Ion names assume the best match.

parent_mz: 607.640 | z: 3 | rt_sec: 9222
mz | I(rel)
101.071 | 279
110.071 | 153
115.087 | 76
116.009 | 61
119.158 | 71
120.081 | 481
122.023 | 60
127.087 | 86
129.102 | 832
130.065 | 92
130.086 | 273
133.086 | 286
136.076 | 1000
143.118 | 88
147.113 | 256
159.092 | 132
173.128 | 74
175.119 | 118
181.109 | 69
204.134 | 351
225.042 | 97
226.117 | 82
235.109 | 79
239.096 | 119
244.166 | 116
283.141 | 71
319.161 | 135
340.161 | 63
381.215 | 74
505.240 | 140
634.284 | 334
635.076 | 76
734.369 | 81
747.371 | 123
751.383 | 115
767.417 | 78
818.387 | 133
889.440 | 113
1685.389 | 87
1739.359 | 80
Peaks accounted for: {"147.113": "y1 +K", "204.134": "y2 +G", "319.161": "y3 +D", "505.240": "y4 +W", "634.284": "y5 +E", "747.371": "y6 +I", "889.440": "y8 +AA", "129.102": "y1-18", "130.086": "y1-17", "751.383": "b7-18", "235.109": "internal YA", "283.141": "internal QGP", "101.071": "imm(Q)", "136.076": "imm(Y)", "159.092": "imm(W)"}
Proposed peptide: KQGPWATYAAIEWDGK, probability 90%
Mods: none | Calculated monoisotopic mass: 1819.8893 Da | Matched intensity: 60% | Cleavages seen: 7 of 15 | From protein: Structural maintenance of chromosomes flexible hinge domain-containing protein 1 (SMCHD1, A6NHR9) | Protein's organism: Homo sapiens | Neutral mass: 1819.898 Da | Residues whose order the peaks leave open: K1-Y8

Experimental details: The sample under study is from Homo sapiens. The sample: material: peripheral blood mononuclear cells; treatment: untreated control; extract: nuclear proteins; method: Q Exactive LC-MS/MS. The digestion used trypsin. Fragmentation was done with HCD.